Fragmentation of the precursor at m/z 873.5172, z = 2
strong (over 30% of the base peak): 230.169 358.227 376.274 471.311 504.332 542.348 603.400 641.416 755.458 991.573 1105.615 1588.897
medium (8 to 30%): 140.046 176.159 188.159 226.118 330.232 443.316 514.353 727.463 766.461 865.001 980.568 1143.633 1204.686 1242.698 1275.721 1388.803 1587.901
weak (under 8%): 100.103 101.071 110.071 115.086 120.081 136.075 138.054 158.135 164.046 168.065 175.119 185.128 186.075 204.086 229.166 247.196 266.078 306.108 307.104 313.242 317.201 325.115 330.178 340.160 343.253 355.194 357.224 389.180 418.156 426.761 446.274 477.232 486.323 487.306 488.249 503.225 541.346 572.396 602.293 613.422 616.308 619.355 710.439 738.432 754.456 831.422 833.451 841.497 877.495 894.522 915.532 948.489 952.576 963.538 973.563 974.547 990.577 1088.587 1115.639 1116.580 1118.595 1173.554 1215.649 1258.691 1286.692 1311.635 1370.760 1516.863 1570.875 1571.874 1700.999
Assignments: immonium Q (101.071), immonium Y (136.075), int LA (185.128), int PQ (226.118), whole tag (230.169), a1 (330.232), int NPQ (340.160), b1 (358.227), y1 (376.274), int PQY (389.180), a2 (443.316), b2 (471.311), y2-H2O (486.323), y2-NH3 (487.306), int PQYV (488.249), int NPQY (503.225), y2 (504.332), a3 (514.353), b3 (542.348), y3 (603.400), a4 (613.422), int PQYVQ (616.308), b4 (641.416), a5 (727.463), b5-NH3 (738.432), b5 (755.458), y4 (766.461), precursor-NH3 2+ (865.001), y5-NH3 (877.495), y5 (894.522), a7 (952.576), b7-NH3 (963.538), y6-NH3 (974.547), b7 (980.568), y6 (991.573), y7-NH3 (1088.587), y7 (1105.615), a8 (1115.639), b8 (1143.633), y8 (1204.686), b9 (1242.698), y9-NH3 (1258.691), y9 (1275.721), b10 (1370.760), y10 (1388.803)
Candidate sequences:
  (+229.16)-QLAVNPQYVQK(+229.16) [0.99]
Modifications: a TMT 6/10/11-plex tag on the N-terminus and a TMT 6/10/11-plex tag on K11 | Matched intensity: 80% | Cleavages seen: 10 of 10 | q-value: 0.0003 | Protein: COP9 signalosome complex subunit 3 (NEMVEDRAFT_v1g208153, A7S7W5) | Position in protein: 84-94 | Taxon: Nematostella vectensis | Measured neutral mass: 1745.020 Da | Residues the ladder does not order: none

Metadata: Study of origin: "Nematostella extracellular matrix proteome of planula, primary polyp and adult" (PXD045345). Organism of origin: Nematostella vectensis. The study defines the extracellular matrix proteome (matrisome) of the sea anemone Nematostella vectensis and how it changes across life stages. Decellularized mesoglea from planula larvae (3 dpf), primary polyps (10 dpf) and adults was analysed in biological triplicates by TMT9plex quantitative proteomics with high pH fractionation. Sample details: material: decellularized mesoglea (extracellular matrix). Digestion was done with trypsin. Measured on Q Exactive.